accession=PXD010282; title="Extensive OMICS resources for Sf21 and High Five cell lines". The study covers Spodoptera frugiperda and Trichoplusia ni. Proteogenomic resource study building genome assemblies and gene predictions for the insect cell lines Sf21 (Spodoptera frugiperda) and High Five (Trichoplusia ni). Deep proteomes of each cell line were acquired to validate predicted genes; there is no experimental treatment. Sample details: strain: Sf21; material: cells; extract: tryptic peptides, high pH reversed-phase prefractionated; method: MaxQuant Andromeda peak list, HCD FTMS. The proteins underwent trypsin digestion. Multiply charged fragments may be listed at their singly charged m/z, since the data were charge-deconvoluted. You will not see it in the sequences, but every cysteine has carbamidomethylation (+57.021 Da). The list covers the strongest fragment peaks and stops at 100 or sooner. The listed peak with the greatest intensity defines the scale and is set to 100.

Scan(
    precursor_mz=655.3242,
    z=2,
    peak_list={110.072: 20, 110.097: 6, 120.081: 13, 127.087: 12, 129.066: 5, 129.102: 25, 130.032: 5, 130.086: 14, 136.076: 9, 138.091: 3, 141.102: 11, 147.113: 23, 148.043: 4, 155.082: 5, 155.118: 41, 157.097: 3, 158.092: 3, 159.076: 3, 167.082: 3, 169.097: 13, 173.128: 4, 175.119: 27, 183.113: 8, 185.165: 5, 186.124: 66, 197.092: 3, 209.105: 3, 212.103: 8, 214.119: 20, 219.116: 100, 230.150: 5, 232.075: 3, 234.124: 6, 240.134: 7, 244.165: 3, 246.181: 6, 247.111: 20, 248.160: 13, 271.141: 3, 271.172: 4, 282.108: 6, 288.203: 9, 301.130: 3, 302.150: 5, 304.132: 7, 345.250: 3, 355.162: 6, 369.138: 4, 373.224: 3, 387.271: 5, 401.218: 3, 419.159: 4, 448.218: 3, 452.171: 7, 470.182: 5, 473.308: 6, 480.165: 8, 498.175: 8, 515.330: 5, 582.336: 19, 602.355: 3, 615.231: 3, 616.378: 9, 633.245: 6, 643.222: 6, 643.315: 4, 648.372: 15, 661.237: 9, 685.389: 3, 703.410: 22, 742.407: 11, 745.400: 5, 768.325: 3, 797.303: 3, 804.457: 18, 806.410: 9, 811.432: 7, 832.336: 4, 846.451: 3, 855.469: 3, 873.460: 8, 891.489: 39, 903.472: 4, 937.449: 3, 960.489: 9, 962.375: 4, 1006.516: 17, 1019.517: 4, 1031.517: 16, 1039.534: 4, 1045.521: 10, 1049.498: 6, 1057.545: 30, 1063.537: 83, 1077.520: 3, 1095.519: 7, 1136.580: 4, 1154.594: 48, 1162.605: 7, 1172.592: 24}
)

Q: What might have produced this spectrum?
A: M[Oxidation]VGDSTSTQVLR, probability 99%

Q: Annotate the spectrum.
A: 158.09 [y(1)-17], 175.12 [y(1)], 183.11 [b(2)-64], 219.12 [a(2)], 240.13 [b(3)-64], 247.11 [b(2)], 288.20 [y(2)], 304.13 [b(3)], 355.16 [b(4)-64], 387.27 [y(3)], 419.16 [b(4)], 515.33 [y(4)], 616.38 [y(5)], 703.41 [y(6)], 804.46 [y(7)], 891.49 [y(8)], 1006.52 [y(9)], 1045.52 [y(10)-18], 1063.54 [y(10)], 1162.61 [y(11)]

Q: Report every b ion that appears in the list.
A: b2, b3 and b4.

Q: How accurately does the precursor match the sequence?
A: We calculate m/z 655.3245, so the error is -0.4 ppm.

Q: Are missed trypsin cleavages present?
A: Count: 0.

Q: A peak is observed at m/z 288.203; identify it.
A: Peak m/z 288.203 -> y(2): the last 2 residues (LR), charge 1+.